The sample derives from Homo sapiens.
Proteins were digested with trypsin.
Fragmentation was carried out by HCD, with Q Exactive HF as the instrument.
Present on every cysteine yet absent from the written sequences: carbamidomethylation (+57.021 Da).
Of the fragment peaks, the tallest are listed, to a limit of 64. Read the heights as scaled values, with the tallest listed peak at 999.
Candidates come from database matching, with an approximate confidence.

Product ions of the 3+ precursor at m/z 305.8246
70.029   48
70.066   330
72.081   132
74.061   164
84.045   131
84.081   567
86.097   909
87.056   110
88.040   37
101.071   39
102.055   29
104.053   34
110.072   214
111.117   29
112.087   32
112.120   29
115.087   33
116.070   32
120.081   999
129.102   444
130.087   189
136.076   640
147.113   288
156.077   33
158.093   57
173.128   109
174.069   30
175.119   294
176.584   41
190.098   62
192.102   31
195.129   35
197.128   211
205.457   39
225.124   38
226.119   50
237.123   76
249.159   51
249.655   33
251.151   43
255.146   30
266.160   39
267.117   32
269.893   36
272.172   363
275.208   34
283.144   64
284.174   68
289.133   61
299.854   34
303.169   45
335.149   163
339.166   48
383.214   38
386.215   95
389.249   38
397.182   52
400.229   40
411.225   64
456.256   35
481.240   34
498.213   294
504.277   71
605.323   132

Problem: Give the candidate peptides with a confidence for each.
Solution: FYTDNKK, probability 0.99

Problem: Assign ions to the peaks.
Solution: 147.113 y1 | 74.061 y1(2+) | 275.208 y2 | 389.249 y3 | 195.129 y3(2+) | 504.277 y4 | 605.323 y5 | 303.169 y5(2+) | 129.102 y1-H2O | 130.087 y1-NH3 | 283.144 a2 | 84.081 K-NH3 immonium | 87.056 N immonium | 88.040 D immonium | 120.081 F immonium | 136.076 Y immonium

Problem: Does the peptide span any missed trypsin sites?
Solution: 1 altogether: after K6.